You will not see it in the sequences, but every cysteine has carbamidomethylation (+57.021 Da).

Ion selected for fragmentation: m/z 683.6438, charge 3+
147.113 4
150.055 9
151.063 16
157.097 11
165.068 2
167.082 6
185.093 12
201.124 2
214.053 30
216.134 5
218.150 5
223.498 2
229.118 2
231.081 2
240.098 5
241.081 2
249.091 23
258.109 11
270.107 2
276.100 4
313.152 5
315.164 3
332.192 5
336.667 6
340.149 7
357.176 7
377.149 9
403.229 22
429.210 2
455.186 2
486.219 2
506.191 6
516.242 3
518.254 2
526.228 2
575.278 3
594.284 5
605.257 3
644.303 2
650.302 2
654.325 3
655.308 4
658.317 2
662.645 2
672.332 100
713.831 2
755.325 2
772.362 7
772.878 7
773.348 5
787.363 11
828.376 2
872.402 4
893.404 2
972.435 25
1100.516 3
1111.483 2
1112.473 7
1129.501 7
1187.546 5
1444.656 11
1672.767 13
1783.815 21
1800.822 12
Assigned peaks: 147.11 [y1 +K]; 218.15 [y2 +A]; 332.19 [y3 +N]; 403.23 [y4 +A]; 518.25 [y5 +D]; 575.28 [y6 +G]; 672.33 [y7 +P]; 336.67 [y7++]; 787.36 [y8 +D]; 972.44 [y10 +GQ]; 1100.52 [y11 +K]; 1187.55 [y12 +S]; 594.28 [y12++]; 658.32 [y13++ +Q]; 1444.66 [y14 +E]; 772.36 [y15++ +V]; 1672.77 [y16 +E]; 1800.82 [y17 +Q]; 249.09 [b2 +TM(ox)]; 377.15 [b3 +Q]; 506.19 [b4 +E]; 605.26 [b5 +V]; 201.12 [y2-NH3]; 315.16 [y3-NH3]; 654.33 [y7-H2O]; 655.31 [y7-NH3]; 713.83 [y14-H2O++]; 828.38 [y16-NH3++]; 1783.82 [y17-NH3]; 185.09 [b2-CH4SO]; 231.08 [b2-H2O]; 313.15 [b3-CH4SO]; 216.13 [internal SK]; 229.12 [internal EV]; 240.10 [internal QE-H2O]; 258.11 [internal QE]; 270.11 [internal DPG]; 276.10 [internal M(ox)Q]; 357.18 [internal QEV]; 429.21 [internal KGQD]; 455.19 [internal PGDAN]; 486.22 [internal QEVE]
Putative peptide: TM(ox)QEVEQSKGQDPGDANAK - firm, 99%
Molecular formula: C81H133N25O35S; Explained intensity: 74%; Residues whose order the peaks leave open: T1-M2, G10-Q11

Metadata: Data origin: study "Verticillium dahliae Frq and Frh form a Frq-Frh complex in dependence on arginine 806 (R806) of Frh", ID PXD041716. The sample is from Verticillium dahliae JR2. The sample: strain: JR2; material: mycelium; medium: simulated xylem medium; time: 2 days; extract: GFP pull-down eluate. enzyme=trypsin. Instrument for these spectra: Q Exactive HF. Fragment m/z values are singly charged equivalents where a charge could be assigned, and as recorded otherwise.